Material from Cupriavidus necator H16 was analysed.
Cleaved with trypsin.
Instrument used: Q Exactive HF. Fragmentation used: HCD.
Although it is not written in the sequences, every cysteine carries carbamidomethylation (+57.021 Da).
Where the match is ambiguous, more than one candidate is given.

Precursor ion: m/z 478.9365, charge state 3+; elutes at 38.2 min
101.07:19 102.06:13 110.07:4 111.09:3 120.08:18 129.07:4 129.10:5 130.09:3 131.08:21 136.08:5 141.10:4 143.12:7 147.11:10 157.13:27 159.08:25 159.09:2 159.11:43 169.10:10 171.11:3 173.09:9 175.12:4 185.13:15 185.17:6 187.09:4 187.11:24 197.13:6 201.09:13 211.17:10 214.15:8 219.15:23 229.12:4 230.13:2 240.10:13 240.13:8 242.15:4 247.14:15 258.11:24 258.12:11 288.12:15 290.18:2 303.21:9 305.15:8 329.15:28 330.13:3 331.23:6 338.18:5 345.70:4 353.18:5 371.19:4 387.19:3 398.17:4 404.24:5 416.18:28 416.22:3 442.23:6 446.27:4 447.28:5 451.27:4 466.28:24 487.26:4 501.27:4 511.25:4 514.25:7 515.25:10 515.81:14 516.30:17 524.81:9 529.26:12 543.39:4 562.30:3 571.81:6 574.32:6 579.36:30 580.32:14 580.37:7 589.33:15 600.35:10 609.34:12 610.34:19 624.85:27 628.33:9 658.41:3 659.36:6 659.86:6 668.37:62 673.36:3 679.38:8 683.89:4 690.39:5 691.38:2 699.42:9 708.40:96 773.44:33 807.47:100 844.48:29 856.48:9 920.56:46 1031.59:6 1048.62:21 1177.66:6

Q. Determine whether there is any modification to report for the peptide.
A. Negative.

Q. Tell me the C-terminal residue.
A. Lysine, written K.

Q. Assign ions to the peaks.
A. 147.11 is y(1) +K; 303.21 is y(2) +R; 466.28 is y(3) +Y; 579.36 is y(4) +I; 290.18 is y(4)(2+); 708.40 is y(5) +E; 807.47 is y(6) +V; 404.24 is y(6)(2+); 920.56 is y(7) +I; 1048.62 is y(8) +Q; 524.81 is y(8)(2+); 1177.66 is y(9) +E; 589.33 is y(9)(2+); 624.85 is y(10)(2+) +A; 668.37 is y(11)(2+) +S; 187.11 is b(2) +VS; 387.19 is b(4) +AE; 515.25 is b(5) +Q; 628.33 is b(6) +I; 129.10 is y(1)-18; 130.09 is y(1)-17; 690.39 is y(5)-18; 691.38 is y(5)-17; 345.70 is y(5)-18(2+); 1031.59 is y(8)-17; 515.81 is y(8)-18(2+); 516.30 is y(8)-17(2+); 659.36 is y(11)-18(2+); 169.10 is b(2)-18; 240.13 is b(3)-18; 159.11 is a(2); 131.08 is internal SA-28; 159.08 is internal SA; 173.09 is internal AE-28; 201.09 is internal AE; 214.15 is internal QI-28; 229.12 is internal VE; 240.10 is internal EQ-18; 242.15 is internal QI; 258.11 is internal EQ; 288.12 is internal SAE; 329.15 is internal AEQ; 353.18 is internal EQI-18; 371.19 is internal EQI; 416.18 is internal SAEQ; 442.23 is internal AEQI; 562.30 is internal EIYR; 101.07 is immonium Q; 102.06 is immonium E; 136.08 is immonium Y; 659.86 is y(11)-18(2+) isotope

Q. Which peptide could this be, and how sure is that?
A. VSAEQIVEIYRK
Estimated confidence: 99%
Also possible: none

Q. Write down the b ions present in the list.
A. b2, b4, b5 and b6.

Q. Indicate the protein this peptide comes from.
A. N-acetyl-gamma-glutamyl-phosphate reductase (argC1, Q0KF49), residues 223 to 234.